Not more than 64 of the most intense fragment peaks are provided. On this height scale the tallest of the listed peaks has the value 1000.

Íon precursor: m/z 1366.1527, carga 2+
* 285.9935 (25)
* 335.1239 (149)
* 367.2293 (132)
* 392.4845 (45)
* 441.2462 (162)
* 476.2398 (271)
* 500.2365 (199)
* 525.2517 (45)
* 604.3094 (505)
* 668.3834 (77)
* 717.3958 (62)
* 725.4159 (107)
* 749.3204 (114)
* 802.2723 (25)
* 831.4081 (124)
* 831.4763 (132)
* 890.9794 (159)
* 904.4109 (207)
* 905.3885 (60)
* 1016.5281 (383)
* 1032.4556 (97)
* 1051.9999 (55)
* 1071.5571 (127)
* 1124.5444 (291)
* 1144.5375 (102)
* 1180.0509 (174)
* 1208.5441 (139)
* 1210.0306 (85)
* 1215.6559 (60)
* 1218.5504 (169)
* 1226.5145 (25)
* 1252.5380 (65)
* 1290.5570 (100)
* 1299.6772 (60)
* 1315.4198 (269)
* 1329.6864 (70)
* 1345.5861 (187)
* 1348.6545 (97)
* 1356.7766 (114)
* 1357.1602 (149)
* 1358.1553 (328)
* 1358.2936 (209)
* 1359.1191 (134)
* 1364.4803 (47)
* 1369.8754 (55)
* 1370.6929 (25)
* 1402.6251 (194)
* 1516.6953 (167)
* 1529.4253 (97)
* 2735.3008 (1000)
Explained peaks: {"y5+": 604.3094, "y9+": 1016.5281, "y4+": 476.2398, "internal EEQL": 500.2365, "b12+": 1402.6251, "y21++": 1180.0509, "b13+": 1516.6953, "parent-H2O++": 1357.1602, "b9+": 1032.4556, "y12+": 1329.6864, "y6+": 717.3958, "y11+": 1215.6559}
Likeliest peptide: LQMEAGLC[Carbamidomethyl]EEQLNQADALLQSDVR (high, 90%)
Elemental formula: C112H187N33O42S2 | Theoretical neutral mass: 2730.2953 Da | Cleavages seen: 8 of 23 | Protein: Plectin (PLEC, Q15149) | Species: Homo sapiens | Precursor neutral mass: 2730.291 Da | Residues whose order the peaks leave open: L1-M3, E4-E9, E10-L12, Q14-A15, D16-L18, S21-R24

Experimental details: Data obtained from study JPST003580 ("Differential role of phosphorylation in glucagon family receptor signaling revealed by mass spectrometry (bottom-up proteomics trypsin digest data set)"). Sample origin: Homo sapiens. FreeStyle 293-F lysates; anti-FLAG (or streptavidin) enrichment on AssayMap Bravo; reduction, alkylation, trypsin/Lys-C digest; nanoElute C18 80 min gradient on timsTOF Pro, DDA-PASEF and DIA-PASEF; Mascot search and Skyline quantification. The protein sample was treated with trypsin for digestion.